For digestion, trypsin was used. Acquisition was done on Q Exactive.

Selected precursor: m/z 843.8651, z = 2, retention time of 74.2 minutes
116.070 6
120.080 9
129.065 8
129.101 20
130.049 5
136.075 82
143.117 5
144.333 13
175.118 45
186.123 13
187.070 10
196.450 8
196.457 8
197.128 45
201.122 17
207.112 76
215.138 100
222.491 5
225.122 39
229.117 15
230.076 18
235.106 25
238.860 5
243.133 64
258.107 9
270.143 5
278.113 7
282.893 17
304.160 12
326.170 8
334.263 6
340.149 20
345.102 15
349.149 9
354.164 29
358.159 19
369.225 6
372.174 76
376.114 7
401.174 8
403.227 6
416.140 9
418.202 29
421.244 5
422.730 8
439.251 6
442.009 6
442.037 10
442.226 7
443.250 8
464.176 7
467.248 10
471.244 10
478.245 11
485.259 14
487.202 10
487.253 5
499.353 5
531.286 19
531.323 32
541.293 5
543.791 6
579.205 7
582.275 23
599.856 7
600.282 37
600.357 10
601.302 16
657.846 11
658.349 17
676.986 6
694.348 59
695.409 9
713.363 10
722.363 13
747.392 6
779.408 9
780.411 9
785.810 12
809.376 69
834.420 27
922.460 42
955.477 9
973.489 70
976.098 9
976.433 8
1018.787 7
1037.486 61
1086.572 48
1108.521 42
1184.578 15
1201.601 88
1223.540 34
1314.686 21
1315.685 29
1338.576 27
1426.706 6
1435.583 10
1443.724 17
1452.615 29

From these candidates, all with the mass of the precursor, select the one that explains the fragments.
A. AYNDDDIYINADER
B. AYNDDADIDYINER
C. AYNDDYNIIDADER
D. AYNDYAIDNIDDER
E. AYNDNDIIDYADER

Option B. The counts of b and y ions that match are 10 for A, 16 for B, 10 for C, 8 for D and 8 for E.

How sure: 99%
Assigned peaks: 136.075 imm(Y), 207.112 a2, 809.376 y6, 1037.486 y8, 694.348 y5, 175.118 y1, 922.460 y7, 1108.521 y9, 1223.540 y10, 1452.615 y12, 418.202 y3, 1338.576 y11, 235.106 b2, 531.286 y4, 345.102 int(NDD), 304.160 y2, 1435.583 y12-NH3, 349.149 b3, 416.140 int(NDDA), 401.174 y3-NH3, 579.205 b5, 464.176 b4
Probably co-isolated: EIEIDIEPTDKVER/2 at m/z 843.43, with 243.133 b2, 372.174 b3, 403.227 y3, 485.259 b4, 531.323 y4, 600.282 b5, 713.363 b6, 747.392 y6, 973.489 y8, 1086.572 y9, 1201.601 y10, 1314.686 y11, 1443.724 y12